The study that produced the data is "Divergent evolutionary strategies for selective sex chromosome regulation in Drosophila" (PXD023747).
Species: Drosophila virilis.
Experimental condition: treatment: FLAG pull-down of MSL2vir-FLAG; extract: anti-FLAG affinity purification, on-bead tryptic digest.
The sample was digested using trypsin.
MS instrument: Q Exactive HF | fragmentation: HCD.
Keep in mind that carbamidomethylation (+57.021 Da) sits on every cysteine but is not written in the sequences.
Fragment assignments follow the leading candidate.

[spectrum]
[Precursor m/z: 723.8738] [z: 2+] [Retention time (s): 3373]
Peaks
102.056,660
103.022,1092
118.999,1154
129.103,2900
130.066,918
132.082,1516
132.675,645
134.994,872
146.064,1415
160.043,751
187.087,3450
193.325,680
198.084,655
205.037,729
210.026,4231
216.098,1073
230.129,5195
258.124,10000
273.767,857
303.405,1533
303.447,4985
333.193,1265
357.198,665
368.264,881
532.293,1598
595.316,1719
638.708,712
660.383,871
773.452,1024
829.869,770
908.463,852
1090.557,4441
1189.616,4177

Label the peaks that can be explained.
y2 at 333.19, y4 at 532.29, y5 at 660.38, y9 at 1090.56, y10 at 1189.62, y10^2 at 595.32, b2 at 258.12, b3 at 357.20, y1-H2O at 129.10, a2 at 230.13

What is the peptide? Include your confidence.
AWVDSDLKAQWK
Conf.: 0.99

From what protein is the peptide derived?
Large ribosomal subunit protein eL14 (RpL14, Q95ZE8), residues 76 to 87.